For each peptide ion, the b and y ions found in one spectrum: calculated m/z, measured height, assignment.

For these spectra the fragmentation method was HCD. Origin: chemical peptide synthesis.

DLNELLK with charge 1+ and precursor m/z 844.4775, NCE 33
147.113/140 y1
229.118/160 b2
260.197/190 y2
343.161/370 b3
373.281/190 y3
472.204/1000 b4
502.324/90 y4
585.288/290 b5
616.366/90 y5
698.372/60 b6
729.451/70 y6

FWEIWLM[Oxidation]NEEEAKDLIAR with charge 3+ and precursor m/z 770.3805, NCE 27
175.119/50 y1
246.156/50 y2
334.155/570 b2
359.240/30 y3
463.198/450 b3
472.324/60 y4
522.788/20 y9²⁺
576.282/90 b4
587.309/10 y10²⁺
587.351/60 y5
644.331/80 y11²⁺
715.446/50 y6
717.848/320 y12²⁺
762.361/50 b5
774.390/520 y13²⁺
786.483/60 y7
867.430/1000 y14²⁺
875.445/30 b6
915.526/30 y8
923.972/490 y15²⁺
988.493/730 y16²⁺
1044.568/60 y9
1081.533/50 y17²⁺
1173.611/30 y10
1287.654/60 y11
1434.689/40 y12

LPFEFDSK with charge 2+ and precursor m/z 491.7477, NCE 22
147.113/10 y1
211.144/100 b2
234.145/390 y2
358.213/20 b3
386.679/60 y6²⁺
435.206/1000 y7²⁺
487.255/20 b4
496.240/40 y4
625.283/60 y5
749.350/330 b6
772.351/290 y6
869.404/190 y7

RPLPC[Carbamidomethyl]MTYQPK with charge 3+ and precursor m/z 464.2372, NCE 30
147.113/110 y1
232.653/50 b4²⁺
244.166/640 y2
254.161/630 b2
367.245/1000 b3
372.224/60 y3
428.712/20 b7²⁺
512.733/90 y8²⁺
535.287/240 y4
624.329/580 b5
636.335/450 y5
755.369/120 b6
767.376/270 y6
927.406/80 y7